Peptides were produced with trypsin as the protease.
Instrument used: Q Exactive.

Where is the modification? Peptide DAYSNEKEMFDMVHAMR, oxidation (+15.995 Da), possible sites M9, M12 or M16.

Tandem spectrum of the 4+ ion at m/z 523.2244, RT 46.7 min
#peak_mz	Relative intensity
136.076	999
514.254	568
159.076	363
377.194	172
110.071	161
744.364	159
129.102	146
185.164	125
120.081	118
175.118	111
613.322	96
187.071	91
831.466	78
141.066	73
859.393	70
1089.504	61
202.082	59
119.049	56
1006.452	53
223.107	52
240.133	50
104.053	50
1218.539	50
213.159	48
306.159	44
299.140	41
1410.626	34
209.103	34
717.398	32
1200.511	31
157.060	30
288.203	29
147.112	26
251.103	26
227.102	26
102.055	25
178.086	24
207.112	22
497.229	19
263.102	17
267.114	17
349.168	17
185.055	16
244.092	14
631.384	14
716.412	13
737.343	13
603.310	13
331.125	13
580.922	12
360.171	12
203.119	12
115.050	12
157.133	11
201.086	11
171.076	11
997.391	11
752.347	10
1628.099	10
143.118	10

Putting the modification on M9 matches y6 at 744.364, y7 at 859.393 and y8 at 1006.452; putting it on M12 does not. With the modification on M9 there is a fit to y3 at 377.194, y4 at 514.254 and y6 at 744.364; with it on M16 there is not. The answer is M9, corresponding to DAYSNEKEM[+15.9949]FDMVHAMR.

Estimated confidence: firm, 99%
Peak identities: 136.076: immonium Y, 514.254: y4, 159.076: a2, 377.194: y3, 110.071: immonium H, 744.364: y6, 120.081: immonium F, 175.118: y1, 613.322: y5, 187.071: b2, 859.393: y7, 202.082: internal SN, 1006.452: y8, 223.107: internal YS-CO, 104.053: immonium M, 1218.539: y10-CH4SO, 306.159: y2, 1410.626: y11, 209.103: internal HA, 251.103: internal YS, 102.055: immonium E, 497.229: y4-NH3, 263.102: internal FD, 244.092: internal NE, 331.125: internal SNE, 580.922: y14+++, 360.171: y3-NH3